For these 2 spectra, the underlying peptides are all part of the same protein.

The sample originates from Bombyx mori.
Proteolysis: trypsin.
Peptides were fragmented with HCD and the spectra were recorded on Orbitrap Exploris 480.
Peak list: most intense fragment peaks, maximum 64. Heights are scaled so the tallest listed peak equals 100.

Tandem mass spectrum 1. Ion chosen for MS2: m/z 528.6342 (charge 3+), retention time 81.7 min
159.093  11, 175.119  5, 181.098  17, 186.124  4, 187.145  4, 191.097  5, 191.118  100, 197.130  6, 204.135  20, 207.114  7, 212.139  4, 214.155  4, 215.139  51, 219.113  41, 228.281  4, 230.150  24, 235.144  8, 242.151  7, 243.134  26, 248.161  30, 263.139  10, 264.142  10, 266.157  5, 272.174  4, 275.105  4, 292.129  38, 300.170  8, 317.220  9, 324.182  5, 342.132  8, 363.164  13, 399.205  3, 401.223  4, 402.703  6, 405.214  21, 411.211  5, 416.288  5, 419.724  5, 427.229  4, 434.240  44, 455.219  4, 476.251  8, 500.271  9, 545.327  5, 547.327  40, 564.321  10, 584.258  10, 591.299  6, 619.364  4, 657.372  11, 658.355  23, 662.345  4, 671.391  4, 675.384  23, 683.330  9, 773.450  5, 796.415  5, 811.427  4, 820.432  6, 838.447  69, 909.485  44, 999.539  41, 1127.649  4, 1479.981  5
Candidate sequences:
1. LELTKPEDIEVLGK (0.99)
Peaks accounted for: 186.124 y2-18 | 204.135 y2 | 215.139 a2 | 243.134 b2 | 317.220 y3 | 342.132 internal PED | 416.288 y4 | 500.271 y9^2 | 545.327 y5 | 564.321 y10^2 | 584.258 internal PEDIE | 671.391 y12^2 | 683.330 internal PEDIEV | 773.450 y7 | 999.539 y9

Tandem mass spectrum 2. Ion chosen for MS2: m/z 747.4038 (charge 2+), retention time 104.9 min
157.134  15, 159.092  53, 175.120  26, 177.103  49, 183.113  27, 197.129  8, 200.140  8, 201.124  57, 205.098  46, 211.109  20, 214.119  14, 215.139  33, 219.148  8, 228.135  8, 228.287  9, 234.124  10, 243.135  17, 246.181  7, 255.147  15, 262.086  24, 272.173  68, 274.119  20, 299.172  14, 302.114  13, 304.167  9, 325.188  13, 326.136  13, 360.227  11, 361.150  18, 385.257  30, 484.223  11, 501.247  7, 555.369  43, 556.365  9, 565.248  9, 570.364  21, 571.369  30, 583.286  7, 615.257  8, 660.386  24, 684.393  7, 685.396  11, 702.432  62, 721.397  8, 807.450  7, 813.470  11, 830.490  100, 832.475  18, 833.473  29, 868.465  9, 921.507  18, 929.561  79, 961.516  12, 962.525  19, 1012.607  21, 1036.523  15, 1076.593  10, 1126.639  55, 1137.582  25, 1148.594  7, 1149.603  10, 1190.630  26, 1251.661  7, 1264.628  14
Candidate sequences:
1. GFVNM[Oxidation]VQFGLLPR (0.99)
Peaks accounted for: 175.120 y1 | 177.103 a2 | 200.140 internal VQ-28 | 205.098 b2 | 214.119 internal VN | 228.135 internal VQ | 255.147 y2-17 | 262.086 internal NM[Oxidation] | 272.173 y2 | 304.167 b3 | 385.257 y3 | 501.247 b5-64 | 555.369 y5 | 565.248 b5 | 702.432 y6 | 813.470 y7-17 | 830.490 y7 | 929.561 y8 | 1076.593 y9 | 1126.639 y10-64 | 1190.630 y10

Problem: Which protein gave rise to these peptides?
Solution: Uncharacterized protein (A0A8R2AQY1).

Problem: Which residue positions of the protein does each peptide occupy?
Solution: GFVNMVQFGLLPR (76-88), LELTKPEDIEVLGK (351-364).

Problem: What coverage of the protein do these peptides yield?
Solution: covered=27; length=743 residues; coverage=4%